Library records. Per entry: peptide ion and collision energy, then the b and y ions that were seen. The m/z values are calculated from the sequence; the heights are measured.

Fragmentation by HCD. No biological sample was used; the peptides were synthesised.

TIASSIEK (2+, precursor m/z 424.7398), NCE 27
```text
147.113 | 0.085 "y1",
215.139 | 0.244 "b2",
276.155 | 0.051 "y2",
286.176 | 0.014 "b3",
317.674 | 0.018 "y6^2",
374.216 | 0.023 "y7^2",
389.239 | 0.012 "y3",
563.304 | 0.099 "y5",
634.341 | 1.000 "y6",
747.425 | 0.044 "y7"
```

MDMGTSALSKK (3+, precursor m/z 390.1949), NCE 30
```text
147.113 | 0.282 "y1",
238.166 | 0.030 "y4^2",
247.075 | 0.528 "b2",
273.684 | 0.026 "y5^2",
275.208 | 0.221 "y2",
362.240 | 0.615 "y3",
367.724 | 0.031 "y7^2",
396.235 | 0.150 "y8^2",
461.755 | 0.155 "y9^2",
475.324 | 0.438 "y4",
519.268 | 0.124 "y10^2",
546.361 | 0.324 "y5",
633.393 | 0.472 "y6",
734.441 | 0.167 "y7",
791.462 | 1.000 "y8"
```

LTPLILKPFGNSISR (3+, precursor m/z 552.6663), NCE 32
```text
175.119 | 0.025 "y1",
215.139 | 0.177 "b2",
262.151 | 0.023 "y2",
312.192 | 0.014 "b3",
375.235 | 0.030 "y3",
425.276 | 0.013 "b4",
439.230 | 0.212 "y8^2",
462.267 | 0.053 "y4",
503.277 | 0.256 "y9^2",
559.819 | 0.152 "y10^2",
576.310 | 0.036 "y5",
616.362 | 0.480 "y11^2",
633.331 | 0.104 "y6",
672.904 | 0.398 "y12^2",
721.430 | 0.280 "y13^2",
771.954 | 0.012 "y14^2",
780.400 | 0.065 "y7",
877.453 | 1.000 "y8",
1005.548 | 0.123 "y9",
1118.632 | 0.080 "y10",
1231.716 | 0.011 "y11"
```